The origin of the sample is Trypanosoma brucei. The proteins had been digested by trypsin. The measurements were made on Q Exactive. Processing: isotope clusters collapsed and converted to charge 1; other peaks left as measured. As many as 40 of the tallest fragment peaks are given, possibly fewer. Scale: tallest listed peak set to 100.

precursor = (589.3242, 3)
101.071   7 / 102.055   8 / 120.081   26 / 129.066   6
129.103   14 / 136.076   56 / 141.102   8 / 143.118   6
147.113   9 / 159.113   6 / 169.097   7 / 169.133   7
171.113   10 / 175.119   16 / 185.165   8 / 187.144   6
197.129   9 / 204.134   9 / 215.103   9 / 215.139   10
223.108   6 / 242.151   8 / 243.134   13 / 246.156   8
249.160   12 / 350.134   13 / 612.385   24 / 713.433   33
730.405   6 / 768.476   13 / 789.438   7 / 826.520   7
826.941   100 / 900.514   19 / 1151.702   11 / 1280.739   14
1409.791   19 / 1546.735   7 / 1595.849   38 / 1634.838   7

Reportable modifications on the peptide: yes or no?
No, none to report.

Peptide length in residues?
Residues: 17.

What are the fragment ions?
ion	m/z
immonium E	102.055
a2	143.118
b2	171.113
y1	175.119
int. GLA	242.151
y2	246.156
y8	768.476
y16^2	826.941
y11	1151.702
y12	1280.739
y13	1409.791
y15	1595.849

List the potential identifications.
#1 IGGEEENRLPGLALAAR | 99%

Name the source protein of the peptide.
TerD domain-containing protein (Tb04.3M17.350, Q584K5), residues 89 to 105 (other genes whose proteins hold it: 1).